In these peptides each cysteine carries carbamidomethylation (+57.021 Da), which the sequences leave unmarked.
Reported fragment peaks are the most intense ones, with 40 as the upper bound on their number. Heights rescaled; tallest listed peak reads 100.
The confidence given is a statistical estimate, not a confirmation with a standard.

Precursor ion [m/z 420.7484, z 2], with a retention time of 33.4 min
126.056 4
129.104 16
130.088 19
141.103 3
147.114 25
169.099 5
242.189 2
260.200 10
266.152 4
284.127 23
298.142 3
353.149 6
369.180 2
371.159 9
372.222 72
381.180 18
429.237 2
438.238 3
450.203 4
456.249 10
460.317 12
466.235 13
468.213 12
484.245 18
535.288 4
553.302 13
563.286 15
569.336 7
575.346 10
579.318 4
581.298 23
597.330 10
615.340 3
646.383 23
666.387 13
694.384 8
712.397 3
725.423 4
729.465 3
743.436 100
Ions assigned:
147.11  y1
260.20  y2
460.32  y4
575.35  y5
646.38  y6
743.44  y7
372.22  y7^2
266.15  b3
381.18  b4
468.21  b5
581.30  b6
694.38  b7
129.10  y1-18
130.09  y1-17
242.19  y2-18
725.42  y7-18
450.20  b5-18
563.29  b6-18
553.30  a6
666.39  a7
141.10  int. PA-28
169.10  int. PA
284.13  int. PAD
371.16  int. PADS
429.24  int. DSLL
484.25  int. PADSL
597.33  int. PADSLL
Proposed sequence: PPADSLLK
Assignment confidence: 99%
Not ruled out: nothing close
Chemical formula: C38H65N9O12 | Precursor error: +8.3 ppm | Cleavages seen: 7 of 7 | Protein match: Axonemal dynein light intermediate polypeptide 1 (DNALI1, O14645) | Protein positions: 3-10

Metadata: Sample source (organism): Homo sapiens. These are HCD spectra.